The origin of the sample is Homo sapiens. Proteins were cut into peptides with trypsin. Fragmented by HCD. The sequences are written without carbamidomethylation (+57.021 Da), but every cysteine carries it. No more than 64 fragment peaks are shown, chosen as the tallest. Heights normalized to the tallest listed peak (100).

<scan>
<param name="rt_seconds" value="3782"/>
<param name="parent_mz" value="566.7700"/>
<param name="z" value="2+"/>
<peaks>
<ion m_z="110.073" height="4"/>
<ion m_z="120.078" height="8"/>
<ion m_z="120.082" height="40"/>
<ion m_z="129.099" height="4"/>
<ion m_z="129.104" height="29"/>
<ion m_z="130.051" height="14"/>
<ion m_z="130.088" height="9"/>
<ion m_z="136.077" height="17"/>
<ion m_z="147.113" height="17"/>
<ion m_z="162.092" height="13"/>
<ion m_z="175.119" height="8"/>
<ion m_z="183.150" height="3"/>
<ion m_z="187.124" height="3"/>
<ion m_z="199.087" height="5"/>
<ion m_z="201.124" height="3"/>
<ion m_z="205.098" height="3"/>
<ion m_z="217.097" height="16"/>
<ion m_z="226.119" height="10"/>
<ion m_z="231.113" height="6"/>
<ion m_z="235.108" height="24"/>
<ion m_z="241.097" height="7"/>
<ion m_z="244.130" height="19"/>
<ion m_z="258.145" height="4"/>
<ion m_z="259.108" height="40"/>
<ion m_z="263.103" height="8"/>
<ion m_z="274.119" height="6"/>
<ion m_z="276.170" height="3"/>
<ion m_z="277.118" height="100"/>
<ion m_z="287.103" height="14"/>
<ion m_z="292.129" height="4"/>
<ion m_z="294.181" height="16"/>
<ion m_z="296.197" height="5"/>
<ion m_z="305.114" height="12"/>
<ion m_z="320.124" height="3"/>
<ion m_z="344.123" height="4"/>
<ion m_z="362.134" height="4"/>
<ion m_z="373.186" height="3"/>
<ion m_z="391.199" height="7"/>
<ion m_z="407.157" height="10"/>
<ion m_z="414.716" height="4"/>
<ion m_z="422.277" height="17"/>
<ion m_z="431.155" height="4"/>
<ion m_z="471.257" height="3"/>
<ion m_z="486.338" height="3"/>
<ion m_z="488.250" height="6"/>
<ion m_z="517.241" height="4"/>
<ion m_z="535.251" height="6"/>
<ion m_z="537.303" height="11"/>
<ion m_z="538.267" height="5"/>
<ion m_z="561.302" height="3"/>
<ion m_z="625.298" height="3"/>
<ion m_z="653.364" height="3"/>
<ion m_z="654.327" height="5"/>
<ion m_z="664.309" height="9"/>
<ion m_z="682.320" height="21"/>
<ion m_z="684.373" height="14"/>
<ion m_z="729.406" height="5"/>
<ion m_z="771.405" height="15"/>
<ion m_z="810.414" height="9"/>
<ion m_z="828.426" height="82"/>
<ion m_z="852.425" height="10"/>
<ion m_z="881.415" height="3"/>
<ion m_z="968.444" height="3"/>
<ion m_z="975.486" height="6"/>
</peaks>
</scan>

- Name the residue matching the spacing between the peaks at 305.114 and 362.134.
  Between the peaks lies a gap of 57.020, matching glycine (G), for which the residue mass is 57.021.

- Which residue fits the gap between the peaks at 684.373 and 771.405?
  The gap equals 87.032 and corresponds to serine (S), which has a residue mass of 87.032.

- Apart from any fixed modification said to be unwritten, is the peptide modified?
  Yes: acetylation on the N-terminus.

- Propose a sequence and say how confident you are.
  (ac)-DFGSFDKFK
Estimated probability: 99%
Next best: none found

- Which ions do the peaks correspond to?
  120.082 = immonium F, 129.104 = y1-H2O, 130.051 = a1, 130.088 = y1-NH3, 147.113 = y1, 205.098 = internal FG, 217.097 = internal SF-H2O, 235.108 = internal SF, 244.130 = internal DK, 263.103 = internal FD, 274.119 = internal FGS-H2O, 276.170 = y2-H2O, 277.118 = a2, 287.103 = b2-H2O, 292.129 = internal FGS, 294.181 = y2, 305.114 = b2, 344.123 = b3-H2O, 362.134 = b3, 391.199 = internal FDK, 407.157 = internal GSFD, 414.716 = y7^2, 422.277 = y3, 431.155 = b4-H2O, 488.250 = y8^2, 537.303 = y4, 538.267 = internal FDKF, 684.373 = y5, 771.405 = y6, 810.414 = y7-H2O, 828.426 = y7, 975.486 = y8

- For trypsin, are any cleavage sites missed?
  1: after K7.

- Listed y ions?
  y1, y2, y3, y4, y5, y6, y7 and y8.

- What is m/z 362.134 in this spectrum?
  m/z 362.134 is identified as b3, representing the first 3 residues (DFG), charge 1+.